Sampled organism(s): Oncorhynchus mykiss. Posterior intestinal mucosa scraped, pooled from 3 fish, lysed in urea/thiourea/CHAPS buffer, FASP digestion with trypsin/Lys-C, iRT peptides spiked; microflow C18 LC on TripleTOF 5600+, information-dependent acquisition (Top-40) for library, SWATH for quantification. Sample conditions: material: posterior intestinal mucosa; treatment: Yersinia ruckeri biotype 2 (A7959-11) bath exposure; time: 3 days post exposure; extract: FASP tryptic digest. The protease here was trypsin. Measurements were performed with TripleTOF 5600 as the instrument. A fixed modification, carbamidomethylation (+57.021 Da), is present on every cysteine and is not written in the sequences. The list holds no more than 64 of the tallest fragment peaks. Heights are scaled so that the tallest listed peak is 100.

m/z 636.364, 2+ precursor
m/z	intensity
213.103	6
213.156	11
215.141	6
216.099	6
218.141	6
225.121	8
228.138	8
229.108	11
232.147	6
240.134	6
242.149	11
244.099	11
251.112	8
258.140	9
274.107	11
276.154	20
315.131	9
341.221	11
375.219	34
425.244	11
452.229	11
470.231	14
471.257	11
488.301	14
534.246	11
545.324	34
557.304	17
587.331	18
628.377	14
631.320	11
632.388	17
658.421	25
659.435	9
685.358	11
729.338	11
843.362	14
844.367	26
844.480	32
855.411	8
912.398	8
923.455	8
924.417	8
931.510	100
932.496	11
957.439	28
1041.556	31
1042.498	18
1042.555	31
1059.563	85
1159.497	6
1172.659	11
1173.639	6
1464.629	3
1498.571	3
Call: VLQSGELGIVEK (confidence 99%)
Calculated monoisotopic mass: 1270.7133 Da
Backbone bonds with an ion: 9 of 11
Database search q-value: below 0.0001
Precursor neutral mass: 1270.713 Da
Residues whose order the peaks leave open: G5-E6, E11-K12
Marked peaks:
213.156 b2
216.099 int. QS
242.149 int. LQ
258.140 y2-H2O
276.154 y2
341.221 b3
375.219 y3
488.301 y4
545.324 y5
658.421 y6
844.480 y8
931.510 y9
1041.556 y10-H2O
1042.555 y10-NH3
1059.563 y10
1172.659 y11